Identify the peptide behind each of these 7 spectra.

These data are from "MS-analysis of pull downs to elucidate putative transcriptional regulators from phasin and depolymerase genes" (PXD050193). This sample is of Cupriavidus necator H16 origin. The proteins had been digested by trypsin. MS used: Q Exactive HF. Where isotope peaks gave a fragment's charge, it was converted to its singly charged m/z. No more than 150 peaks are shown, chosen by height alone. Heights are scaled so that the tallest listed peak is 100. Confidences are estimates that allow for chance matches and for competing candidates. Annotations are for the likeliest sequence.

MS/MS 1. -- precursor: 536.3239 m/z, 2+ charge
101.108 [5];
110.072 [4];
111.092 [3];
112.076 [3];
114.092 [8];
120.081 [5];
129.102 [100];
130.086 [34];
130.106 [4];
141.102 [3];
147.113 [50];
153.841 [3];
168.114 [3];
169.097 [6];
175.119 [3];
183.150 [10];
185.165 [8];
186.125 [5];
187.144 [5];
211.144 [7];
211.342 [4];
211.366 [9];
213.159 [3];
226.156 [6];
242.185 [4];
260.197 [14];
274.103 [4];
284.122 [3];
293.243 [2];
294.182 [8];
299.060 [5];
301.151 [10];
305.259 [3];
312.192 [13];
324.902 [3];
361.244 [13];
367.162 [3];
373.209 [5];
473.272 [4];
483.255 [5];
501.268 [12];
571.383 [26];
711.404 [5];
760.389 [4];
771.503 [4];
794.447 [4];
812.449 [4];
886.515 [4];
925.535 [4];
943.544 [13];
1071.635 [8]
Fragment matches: 147.113 -> y1; 260.197 -> y2; 361.244 -> y3; 571.383 -> y5; 771.503 -> y7; 943.544 -> y9; 186.125 -> b2; 301.151 -> b3; 501.268 -> b5; 711.404 -> b7; 812.449 -> b8; 925.535 -> b9; 129.102 -> y1-H2O; 130.086 -> y1-NH3; 242.185 -> y2-H2O; 168.114 -> b2-H2O; 169.097 -> b2-NH3; 284.122 -> b3-NH3; 483.255 -> b5-H2O; 794.447 -> b8-H2O; 101.108 -> a1; 473.272 -> a5; 1071.635 -> precursor; 183.150 -> int PI-CO; 211.144 -> int PI; 274.103 -> int GDT; 294.182 -> int PIT-H2O; 312.192 -> int PIT; 130.106 -> y1-H2O M+1
Match: KGDTVPITLK
Match confidence: high, 99%
Close rivals: -
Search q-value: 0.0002
Source protein: Copper chaperone PCu(A)C (H16_A0204, Q0KF65)
Organism: Cupriavidus necator
Order taken from the database: T4-V5, P6-I7

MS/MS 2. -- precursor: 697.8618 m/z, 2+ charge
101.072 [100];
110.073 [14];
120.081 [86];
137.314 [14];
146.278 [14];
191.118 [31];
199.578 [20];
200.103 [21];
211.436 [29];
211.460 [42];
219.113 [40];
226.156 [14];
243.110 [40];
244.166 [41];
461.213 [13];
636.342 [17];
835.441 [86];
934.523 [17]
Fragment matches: 244.166 -> y2; 636.342 -> y6; 835.441 -> y9; 219.113 -> b2; 461.213 -> b4; 226.156 -> y2-H2O; 191.118 -> a2; 200.103 -> int AQ; 243.110 -> int QN; 101.072 -> immonium Q; 110.073 -> immonium H; 120.081 -> immonium F
Match: FAQNVGAATGPHPK
Match confidence: fairly high, 90%
Close rivals: -
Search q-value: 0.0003
Source protein: 3-hydroxyacyl-CoA dehydrogenase (H16_A1526, Q0KBG3)
Organism: Cupriavidus necator
Order taken from the database: F1-A2, Q3-N4, G6-A8, T9-H12, P13-K14

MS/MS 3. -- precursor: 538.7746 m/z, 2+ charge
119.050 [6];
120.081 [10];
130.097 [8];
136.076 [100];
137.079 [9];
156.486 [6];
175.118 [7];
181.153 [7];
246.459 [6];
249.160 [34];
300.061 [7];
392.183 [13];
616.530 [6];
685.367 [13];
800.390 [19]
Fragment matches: 175.118 -> y1; 685.367 -> y5; 800.390 -> y6; 392.183 -> b3; 249.160 -> a2; 120.081 -> immonium F; 136.076 -> immonium Y; 137.079 -> immonium Y M+1
Match: YIDYLFSR
Match confidence: fairly high, 90%
Close rivals: -
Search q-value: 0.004
Source protein: Lysine/ornithine N-monooxygenase (pvdA, Q0K0K9)
Organism: Cupriavidus necator
Order taken from the database: Y1-I2, Y4-S7

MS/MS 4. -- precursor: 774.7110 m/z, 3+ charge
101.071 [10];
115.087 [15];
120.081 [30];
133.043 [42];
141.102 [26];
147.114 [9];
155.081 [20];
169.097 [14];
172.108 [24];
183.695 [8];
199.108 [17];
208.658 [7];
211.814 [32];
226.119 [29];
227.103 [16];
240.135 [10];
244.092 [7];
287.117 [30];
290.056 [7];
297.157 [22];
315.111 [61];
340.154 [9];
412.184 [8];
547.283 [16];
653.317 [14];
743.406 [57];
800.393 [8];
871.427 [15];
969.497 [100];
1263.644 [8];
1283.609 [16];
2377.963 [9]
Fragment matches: 547.283 -> y5; 743.406 -> y7; 969.497 -> y9; 1283.609 -> y12; 653.317 -> b6; 800.393 -> b7; 871.427 -> b8; 340.154 -> b3-NH3; 226.119 -> int APG; 240.135 -> int APA; 297.157 -> int PQA; 315.111 -> int PGC[Carbamidomethyl]; 412.184 -> int DPQA; 101.071 -> immonium Q; 120.081 -> immonium F; 133.043 -> immonium C(cam)
Match: IQDPQAFAPAPGC[Carbamidomethyl]PEPVTEAAR
Match confidence: fairly high, 90%
Close rivals: -
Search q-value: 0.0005
Source protein: DNA-binding protein (H16_B1261, Q0K1S3)
Organism: Cupriavidus necator
Order taken from the database: I1-A6, P9-A10, P11-C13, P14-E15, P16-V17, T18-R22

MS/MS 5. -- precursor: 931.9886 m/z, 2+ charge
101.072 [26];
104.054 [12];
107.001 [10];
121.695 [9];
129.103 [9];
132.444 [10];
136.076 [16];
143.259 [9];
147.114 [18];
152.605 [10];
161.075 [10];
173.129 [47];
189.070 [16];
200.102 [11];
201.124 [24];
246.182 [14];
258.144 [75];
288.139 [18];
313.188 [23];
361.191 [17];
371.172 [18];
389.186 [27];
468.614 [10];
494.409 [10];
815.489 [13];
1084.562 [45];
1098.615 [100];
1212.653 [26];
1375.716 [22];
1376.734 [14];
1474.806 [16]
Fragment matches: 147.114 -> y1; 246.182 -> y2; 815.489 -> y8; 1098.615 -> y11; 1212.653 -> y12; 1375.716 -> y13; 1474.806 -> y14; 201.124 -> b2; 258.144 -> b3; 389.186 -> b4; 129.103 -> y1-H2O; 371.172 -> b4-H2O; 173.129 -> a2; 361.191 -> a4; 161.075 -> int GM-CO; 189.070 -> int GM; 288.139 -> int VGM; 104.054 -> immonium M; 136.076 -> immonium Y
Match: TVGMVYNPGEANSVVVVK
Match confidence: high, 99%
Close rivals: -
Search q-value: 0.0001
Source protein: ABC transporter substrate-binding protein (H16_A1399, Q0KBT6)
Organism: Cupriavidus necator
Order taken from the database: T1-V2, P8-E10, A11-V16

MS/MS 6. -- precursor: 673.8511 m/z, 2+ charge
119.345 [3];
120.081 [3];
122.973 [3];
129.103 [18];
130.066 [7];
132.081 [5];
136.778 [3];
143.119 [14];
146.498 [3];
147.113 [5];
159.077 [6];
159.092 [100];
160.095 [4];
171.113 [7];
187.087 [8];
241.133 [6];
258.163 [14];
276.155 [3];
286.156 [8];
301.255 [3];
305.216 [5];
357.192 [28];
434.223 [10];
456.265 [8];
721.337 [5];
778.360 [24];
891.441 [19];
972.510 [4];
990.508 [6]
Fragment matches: 147.113 -> y1; 276.155 -> y2; 434.223 -> y4; 721.337 -> y7; 778.360 -> y8; 891.441 -> y9; 990.508 -> y10; 171.113 -> b2; 357.192 -> b3; 456.265 -> b4; 129.103 -> y1-H2O; 972.510 -> y10-H2O; 143.119 -> a2; 159.077 -> int GT; 258.163 -> int WV-CO; 286.156 -> int WV; 159.092 -> immonium W; 160.095 -> immonium W M+1
Match: GIWVIGTADGTEK
Match confidence: high, 99%
Close rivals: -
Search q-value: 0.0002
Source protein: 23S rRNA (guanosine-2'-O-)-methyltransferase RlmB (spoU, Q0K977)
Organism: Cupriavidus necator
Order taken from the database: G1-I2, T7-D9, G10-T11

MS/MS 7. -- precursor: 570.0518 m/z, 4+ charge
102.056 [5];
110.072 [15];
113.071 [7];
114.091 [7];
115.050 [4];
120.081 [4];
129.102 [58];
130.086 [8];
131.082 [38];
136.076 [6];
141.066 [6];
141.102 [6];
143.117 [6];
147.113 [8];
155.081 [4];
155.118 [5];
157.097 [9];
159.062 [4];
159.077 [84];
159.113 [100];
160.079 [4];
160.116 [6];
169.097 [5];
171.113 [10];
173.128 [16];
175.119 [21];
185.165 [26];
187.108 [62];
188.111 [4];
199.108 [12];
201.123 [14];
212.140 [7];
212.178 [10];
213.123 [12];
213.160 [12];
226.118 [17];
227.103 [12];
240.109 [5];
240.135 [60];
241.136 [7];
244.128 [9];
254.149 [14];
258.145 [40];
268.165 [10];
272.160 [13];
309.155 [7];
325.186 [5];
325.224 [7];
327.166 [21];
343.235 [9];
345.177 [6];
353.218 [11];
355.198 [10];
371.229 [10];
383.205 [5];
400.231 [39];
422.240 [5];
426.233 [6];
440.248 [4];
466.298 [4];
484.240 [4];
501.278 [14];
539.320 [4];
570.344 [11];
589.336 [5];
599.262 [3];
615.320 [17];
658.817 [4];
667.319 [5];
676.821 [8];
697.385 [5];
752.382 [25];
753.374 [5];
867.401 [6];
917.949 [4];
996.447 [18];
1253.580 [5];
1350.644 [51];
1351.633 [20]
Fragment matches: 175.119 -> y1; 400.231 -> y4; 501.278 -> y5; 615.320 -> y6; 752.382 -> y7; 867.401 -> y8; 996.447 -> y9; 1253.580 -> y11; 1350.644 -> y12; 159.077 -> b2; 258.145 -> b3; 345.177 -> b4; 383.205 -> y4-NH3; 141.066 -> b2-H2O; 240.135 -> b3-H2O; 327.166 -> b4-H2O; 426.233 -> b5-H2O; 539.320 -> b6-H2O; 697.385 -> b8-H2O; 131.082 -> a2; 129.102 -> int GV-CO; 143.117 -> int LG-CO; 155.081 -> int PG; 157.097 -> int GV; 159.113 -> int VS-CO; 169.097 -> int VS-H2O; 171.113 -> int LG; 173.128 -> int TV-CO; 185.165 -> int VL-CO; 187.108 -> int VS; 199.108 -> int TP; 201.123 -> int TV; 213.160 -> int VL; 226.118 -> int PGA; 227.103 -> int PE; 244.128 -> int GVS; 254.149 -> int LGT-H2O; 272.160 -> int LGT; 355.198 -> int PEK; 371.229 -> int VLGT; 484.240 -> int PEKE; 102.056 -> immonium E; 110.072 -> immonium H; 160.079 -> b2 M+1; 160.116 -> int VS-CO M+1; 188.111 -> int VS M+1; 241.136 -> b3-H2O M+1
Match: TGVSVLGTVLPEKEDHNTPGAR
Match confidence: high, 99%
Close rivals: -
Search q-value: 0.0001
Order taken from the database: T1-G2, V5-L10, E12-K13, P19-A21